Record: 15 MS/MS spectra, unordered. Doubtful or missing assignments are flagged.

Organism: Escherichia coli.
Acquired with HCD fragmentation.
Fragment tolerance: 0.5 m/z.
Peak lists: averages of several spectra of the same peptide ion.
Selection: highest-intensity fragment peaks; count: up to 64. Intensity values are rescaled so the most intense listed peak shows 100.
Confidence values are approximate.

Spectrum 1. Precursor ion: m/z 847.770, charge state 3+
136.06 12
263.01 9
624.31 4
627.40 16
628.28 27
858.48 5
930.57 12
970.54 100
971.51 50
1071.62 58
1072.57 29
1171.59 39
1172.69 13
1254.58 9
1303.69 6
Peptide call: VSQPDTPFGGGQTVVTPQTQIDLR
Probability correct: 0.60
Other candidates: another sequence or form (0.40)
Peak annotations: 970.54 is y8; 1071.62 is y9; 628.28 is b6; 1171.59 is b12; 627.40 is y5-NH3; 1254.58 is b13-H2O; 971.51 is y8 M+1; 1072.57 is y9 M+1; 1172.69 is b12 M+1

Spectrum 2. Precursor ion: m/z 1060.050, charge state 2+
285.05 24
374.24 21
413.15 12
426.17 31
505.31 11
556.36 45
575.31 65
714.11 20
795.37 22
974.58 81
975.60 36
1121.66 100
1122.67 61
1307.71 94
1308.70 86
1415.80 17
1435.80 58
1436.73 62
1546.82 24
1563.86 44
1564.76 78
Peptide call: SAIGNIQQWFVNSVTTTRP
Probability correct: 0.90
Peak annotations: 575.31 is y5; 974.58 is y9; 1121.66 is y10; 1307.71 is y11; 1435.80 is y12; 1563.86 is y13; 556.36 is b6; 1546.82 is y13-NH3; 426.17 is b5-NH3; 795.37 is b8-NH3; 975.60 is y9 M+1; 1122.67 is y10 M+1; 1308.70 is y11 M+1; 1436.73 is y12 M+1

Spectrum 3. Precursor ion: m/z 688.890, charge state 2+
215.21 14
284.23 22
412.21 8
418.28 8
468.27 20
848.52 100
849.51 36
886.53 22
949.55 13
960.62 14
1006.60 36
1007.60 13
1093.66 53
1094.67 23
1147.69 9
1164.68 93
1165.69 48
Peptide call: VLASGTPQEL[+6.0201]VEK
Probability correct: 0.90
Peak annotations: 848.52 is y7; 949.55 is y8; 1006.60 is y9; 1093.66 is y10; 1164.68 is y11; 284.23 is b3; 1147.69 is y11-NH3; 849.51 is y7 M+1; 1007.60 is y9 M+1; 1094.67 is y10 M+1; 1165.69 is y11 M+1

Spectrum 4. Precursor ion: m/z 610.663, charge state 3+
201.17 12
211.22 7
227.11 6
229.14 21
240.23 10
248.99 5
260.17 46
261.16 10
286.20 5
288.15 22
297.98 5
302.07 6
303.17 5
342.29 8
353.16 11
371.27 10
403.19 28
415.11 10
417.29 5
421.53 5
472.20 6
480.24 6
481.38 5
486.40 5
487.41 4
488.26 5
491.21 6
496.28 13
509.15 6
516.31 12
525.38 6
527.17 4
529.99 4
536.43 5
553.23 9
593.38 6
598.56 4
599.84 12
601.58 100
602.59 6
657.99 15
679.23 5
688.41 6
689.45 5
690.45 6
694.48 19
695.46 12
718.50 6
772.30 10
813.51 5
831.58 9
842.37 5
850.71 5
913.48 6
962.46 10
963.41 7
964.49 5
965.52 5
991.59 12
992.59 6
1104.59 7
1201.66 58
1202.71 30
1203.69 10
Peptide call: TWDLIPLC[+57.0215]HPLML[+6.0201]SK
Probability correct: 0.99
Peak annotations: 353.16 is y3; 694.48 is y6; 831.58 is y7; 991.59 is y8; 496.28 is y8++; 1104.59 is y9; 553.23 is y9++; 1201.66 is y10; 601.58 is y10++; 657.99 is y11++; 772.30 is y13++; 288.15 is b2; 403.19 is b3; 516.31 is b4; 813.51 is y7-H2O; 260.17 is a2; 992.59 is y8 M+1; 1202.71 is y10 M+1

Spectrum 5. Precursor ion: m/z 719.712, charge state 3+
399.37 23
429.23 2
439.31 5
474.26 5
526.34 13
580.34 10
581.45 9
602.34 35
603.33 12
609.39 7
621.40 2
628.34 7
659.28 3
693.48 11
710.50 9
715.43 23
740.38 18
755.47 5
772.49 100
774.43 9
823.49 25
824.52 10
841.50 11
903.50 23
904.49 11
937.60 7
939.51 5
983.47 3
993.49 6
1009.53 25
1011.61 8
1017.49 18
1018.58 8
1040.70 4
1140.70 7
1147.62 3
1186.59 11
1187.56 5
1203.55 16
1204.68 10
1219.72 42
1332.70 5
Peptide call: TPVSELITLGENMGLENLAR
Probability correct: 0.90
Peak annotations: 602.34 is y5; 715.43 is y6; 772.49 is y7; 903.50 is y8; 1017.49 is y9; 1203.55 is y11; 740.38 is b7; 841.50 is b8; 1011.61 is b10; 1140.70 is b11; 693.48 is b13++; 755.47 is y7-NH3; 1186.59 is y11-NH3; 609.39 is b6-H2O; 823.49 is b8-H2O; 993.49 is b10-H2O; 603.33 is y5 M+1; 824.52 is b8-H2O M+1; 904.49 is y8 M+1; 1018.58 is y9 M+1; 1187.56 is y11-NH3 M+1; 1204.68 is y11 M+1

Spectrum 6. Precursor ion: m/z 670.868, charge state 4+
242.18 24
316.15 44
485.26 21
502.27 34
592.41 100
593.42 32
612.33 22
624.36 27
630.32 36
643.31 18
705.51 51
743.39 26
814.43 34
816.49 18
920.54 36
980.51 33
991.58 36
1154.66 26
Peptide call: SLDDAQIALAVINTTYASQIGL[+6.0201]TPAK
Probability correct: 0.90
Peak annotations: 592.41 is y6; 705.51 is y7; 920.54 is y9; 991.58 is y10; 1154.66 is y11; 316.15 is b3; 502.27 is b5; 630.32 is b6; 743.39 is b7; 814.43 is b8; 816.49 is y8-NH3; 485.26 is b5-NH3; 612.33 is b6-H2O; 980.51 is b10-H2O; 593.42 is y6 M+1

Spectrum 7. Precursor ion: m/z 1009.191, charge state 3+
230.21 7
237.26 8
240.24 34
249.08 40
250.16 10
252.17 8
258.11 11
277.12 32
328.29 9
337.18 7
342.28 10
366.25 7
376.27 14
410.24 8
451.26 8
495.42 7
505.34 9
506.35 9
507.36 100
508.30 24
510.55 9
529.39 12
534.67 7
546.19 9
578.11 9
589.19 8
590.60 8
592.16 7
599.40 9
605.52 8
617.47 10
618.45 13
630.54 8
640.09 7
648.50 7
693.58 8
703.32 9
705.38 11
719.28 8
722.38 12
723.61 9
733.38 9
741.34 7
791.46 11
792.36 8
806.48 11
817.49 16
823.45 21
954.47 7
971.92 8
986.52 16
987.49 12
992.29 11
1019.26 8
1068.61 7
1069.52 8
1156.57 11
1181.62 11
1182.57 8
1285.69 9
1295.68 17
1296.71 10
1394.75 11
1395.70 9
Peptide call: YIVEVVNHNLNVSSTAEGL[+6.0201]YTSQPGISK
Probability correct: 0.90
Peak annotations: 1156.57 is y11; 1285.69 is y12; 277.12 is b2; 376.27 is b3; 505.34 is b4; 703.32 is b6; 954.47 is b8; 1068.61 is b9; 534.67 is b9++; 1181.62 is b10; 1295.68 is b11; 648.50 is b11++; 1394.75 is b12; 741.34 is b13++; 249.08 is a2; 817.49 is y8 or b7; 1182.57 is b10 M+1; 1296.71 is b11 M+1; 1395.70 is b12 M+1

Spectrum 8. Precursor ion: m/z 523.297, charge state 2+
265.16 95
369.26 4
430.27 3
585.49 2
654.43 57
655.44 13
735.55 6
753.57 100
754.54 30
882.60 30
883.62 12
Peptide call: YEVISTL[+6.0201]SK
Probability correct: 0.90
Peak annotations: 654.43 is y6; 753.57 is y7; 882.60 is y8; 735.55 is y7-H2O; 265.16 is a2; 655.44 is y6 M+1; 754.54 is y7 M+1; 883.62 is y8 M+1

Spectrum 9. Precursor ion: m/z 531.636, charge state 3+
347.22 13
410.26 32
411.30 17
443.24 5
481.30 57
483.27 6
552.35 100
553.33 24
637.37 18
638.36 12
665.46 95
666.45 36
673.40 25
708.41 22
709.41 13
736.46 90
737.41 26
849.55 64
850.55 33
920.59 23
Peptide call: SSTAVNLALAL[+6.0201]AAEGAK
Probability correct: 0.90
Peak annotations: 665.46 is y7; 736.46 is y8; 849.55 is y9; 920.59 is y10; 347.22 is b4; 673.40 is b7; 666.45 is y7 M+1; 737.41 is y8 M+1; 850.55 is y9 M+1

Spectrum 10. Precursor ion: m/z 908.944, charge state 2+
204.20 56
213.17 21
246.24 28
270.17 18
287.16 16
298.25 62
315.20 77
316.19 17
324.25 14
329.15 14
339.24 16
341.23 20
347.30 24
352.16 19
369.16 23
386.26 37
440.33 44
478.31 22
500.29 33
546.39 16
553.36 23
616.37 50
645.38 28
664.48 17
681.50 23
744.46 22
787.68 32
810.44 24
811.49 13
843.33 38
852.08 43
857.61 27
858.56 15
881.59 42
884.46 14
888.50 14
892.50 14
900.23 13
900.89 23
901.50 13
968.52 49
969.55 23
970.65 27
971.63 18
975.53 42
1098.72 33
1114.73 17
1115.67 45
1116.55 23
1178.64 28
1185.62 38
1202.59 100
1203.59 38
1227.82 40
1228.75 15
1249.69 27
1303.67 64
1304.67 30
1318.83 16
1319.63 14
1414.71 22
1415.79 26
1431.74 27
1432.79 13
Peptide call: WQAQTSFSAEQL[+6.0201]TGEK
Probability correct: 0.98
Peak annotations: 553.36 is y5; 681.50 is y6; 810.44 is y7; 881.59 is y8; 968.52 is y9; 1115.67 is y10; 1202.59 is y11; 1303.67 is y12; 1431.74 is y13; 315.20 is b2; 386.26 is b3; 664.48 is y6-NH3; 1185.62 is y11-NH3; 1414.71 is y13-NH3; 298.25 is b2-NH3; 369.16 is b3-NH3; 287.16 is a2; 900.23 is precursor-H2O++; 811.49 is y7 M+1; 969.55 is y9 M+1; 1116.55 is y10 M+1; 1203.59 is y11 M+1; 1304.67 is y12 M+1; 1432.79 is y13 M+1

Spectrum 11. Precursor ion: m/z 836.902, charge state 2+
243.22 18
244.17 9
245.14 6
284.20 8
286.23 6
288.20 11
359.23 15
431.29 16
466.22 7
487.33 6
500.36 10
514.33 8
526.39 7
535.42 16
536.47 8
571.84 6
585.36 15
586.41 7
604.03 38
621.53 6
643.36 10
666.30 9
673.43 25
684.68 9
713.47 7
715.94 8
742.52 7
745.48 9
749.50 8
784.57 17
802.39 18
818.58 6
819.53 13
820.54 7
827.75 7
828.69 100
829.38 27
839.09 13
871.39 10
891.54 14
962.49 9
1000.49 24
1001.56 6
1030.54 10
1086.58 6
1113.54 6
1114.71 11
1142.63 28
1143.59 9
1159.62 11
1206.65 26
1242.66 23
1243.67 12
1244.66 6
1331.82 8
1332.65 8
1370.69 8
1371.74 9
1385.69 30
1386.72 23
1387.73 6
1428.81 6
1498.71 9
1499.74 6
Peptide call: RMPEEVEELEQQR
Probability correct: 0.99
Peak annotations: 431.29 is y3; 673.43 is y5; 802.39 is y6; 466.22 is y7++; 1030.54 is y8; 1159.62 is y9; 1385.69 is y11; 288.20 is b2; 514.33 is b4; 643.36 is b5; 742.52 is b6; 871.39 is b7; 1000.49 is b8; 1113.54 is b9; 1242.66 is b10; 1370.69 is b11; 1498.71 is b12; 286.23 is y2-NH3; 1142.63 is y9-NH3; 1001.56 is b8 M+1; 1143.59 is y9-NH3 M+1; 1243.67 is b10 M+1; 1386.72 is y11 M+1

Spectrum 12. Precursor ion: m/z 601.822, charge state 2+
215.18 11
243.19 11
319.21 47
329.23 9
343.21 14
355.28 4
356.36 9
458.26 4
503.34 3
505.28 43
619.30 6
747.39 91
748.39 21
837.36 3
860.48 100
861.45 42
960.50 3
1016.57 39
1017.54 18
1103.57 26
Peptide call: VSGVIEIADGSR
Probability correct: 0.99
Peak annotations: 319.21 is y3; 505.28 is y5; 747.39 is y7; 860.48 is y8; 1016.57 is y10; 1103.57 is y11; 343.21 is b4; 748.39 is y7 M+1; 861.45 is y8 M+1; 1017.54 is y10 M+1

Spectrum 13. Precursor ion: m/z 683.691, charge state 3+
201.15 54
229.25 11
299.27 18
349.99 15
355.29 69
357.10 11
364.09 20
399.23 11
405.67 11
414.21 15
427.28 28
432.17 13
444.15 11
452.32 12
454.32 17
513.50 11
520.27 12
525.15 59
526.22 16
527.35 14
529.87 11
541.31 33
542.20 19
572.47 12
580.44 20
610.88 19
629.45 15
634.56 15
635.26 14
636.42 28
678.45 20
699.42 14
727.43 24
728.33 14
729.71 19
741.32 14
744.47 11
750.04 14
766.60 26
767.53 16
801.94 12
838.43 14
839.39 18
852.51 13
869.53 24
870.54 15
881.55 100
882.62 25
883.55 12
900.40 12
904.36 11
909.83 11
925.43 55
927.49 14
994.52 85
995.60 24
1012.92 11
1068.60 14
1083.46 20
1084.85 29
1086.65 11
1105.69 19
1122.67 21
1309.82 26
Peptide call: TVPTLDNWQLDL[+6.0201]QGISDK
Probability correct: 0.90
Peak annotations: 881.55 is y8; 994.52 is y9; 1122.67 is y10; 925.43 is y16++; 201.15 is b2; 399.23 is b4; 741.32 is b7; 927.49 is b8; 882.62 is y8 M+1; 995.60 is y9 M+1

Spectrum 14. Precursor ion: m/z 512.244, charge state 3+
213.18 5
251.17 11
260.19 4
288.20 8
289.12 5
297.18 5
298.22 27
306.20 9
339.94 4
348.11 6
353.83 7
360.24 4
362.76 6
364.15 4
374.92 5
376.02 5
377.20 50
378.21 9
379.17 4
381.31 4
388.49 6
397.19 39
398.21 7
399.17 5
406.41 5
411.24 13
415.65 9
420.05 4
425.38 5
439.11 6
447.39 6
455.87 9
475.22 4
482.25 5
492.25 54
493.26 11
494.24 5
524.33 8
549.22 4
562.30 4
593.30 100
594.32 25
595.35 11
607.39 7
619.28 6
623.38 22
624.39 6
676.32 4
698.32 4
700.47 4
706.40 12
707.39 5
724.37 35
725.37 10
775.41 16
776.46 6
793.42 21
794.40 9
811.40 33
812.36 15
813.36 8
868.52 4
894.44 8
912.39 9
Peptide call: VC[+57.0215]HLLTSMTDAMR
Probability correct: 0.99
Peak annotations: 306.20 is y2; 377.20 is y3; 492.25 is y4; 593.30 is y5; 297.18 is y5++; 912.39 is y8; 260.19 is b2; 397.19 is b3; 623.38 is b5; 360.24 is y3-NH3; 475.22 is y4-NH3; 894.44 is y8-H2O; 706.40 is b6-H2O; 724.37 is y6 or b6; 811.40 is y7 or b7; 378.21 is y3 M+1; 398.21 is b3 M+1; 493.26 is y4 M+1; 594.32 is y5 M+1; 624.39 is b5 M+1; 707.39 is b6-H2O M+1

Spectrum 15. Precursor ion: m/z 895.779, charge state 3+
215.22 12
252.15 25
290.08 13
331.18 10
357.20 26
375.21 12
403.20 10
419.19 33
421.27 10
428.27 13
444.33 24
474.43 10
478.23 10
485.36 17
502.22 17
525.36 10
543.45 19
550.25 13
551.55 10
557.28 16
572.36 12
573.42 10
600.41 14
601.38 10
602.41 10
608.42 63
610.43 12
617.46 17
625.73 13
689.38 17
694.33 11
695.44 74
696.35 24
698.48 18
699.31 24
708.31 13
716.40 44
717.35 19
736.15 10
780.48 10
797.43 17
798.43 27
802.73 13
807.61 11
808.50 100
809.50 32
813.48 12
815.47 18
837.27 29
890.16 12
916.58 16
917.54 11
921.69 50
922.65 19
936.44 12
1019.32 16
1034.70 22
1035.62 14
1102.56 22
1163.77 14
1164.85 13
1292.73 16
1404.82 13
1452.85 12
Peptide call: TIC[+57.0215]AGNVVTGEMC[+57.0215]EELIL[+6.0201]SGADIVK
Probability correct: 0.99
Peak annotations: 474.43 is y4; 602.41 is y6; 689.38 is y7; 808.50 is y8; 921.69 is y9; 1034.70 is y10; 1163.77 is y11; 1452.85 is y13; 215.22 is b2; 375.21 is b3; 716.40 is b7; 815.47 is b8; 916.58 is b9; 1102.56 is b11; 357.20 is b3-H2O; 428.27 is b4-H2O; 485.36 is b5-H2O; 797.43 is b8-H2O; 798.43 is b8-NH3; 608.42 is b12-H2O++; 617.46 is b12++ or b6; 1292.73 is y12 or y24++; 890.16 is precursor-H2O+++; 717.35 is b7 M+1; 809.50 is y8 M+1; 917.54 is b9 M+1; 922.65 is y9 M+1; 1035.62 is y10 M+1; 1164.85 is y11 M+1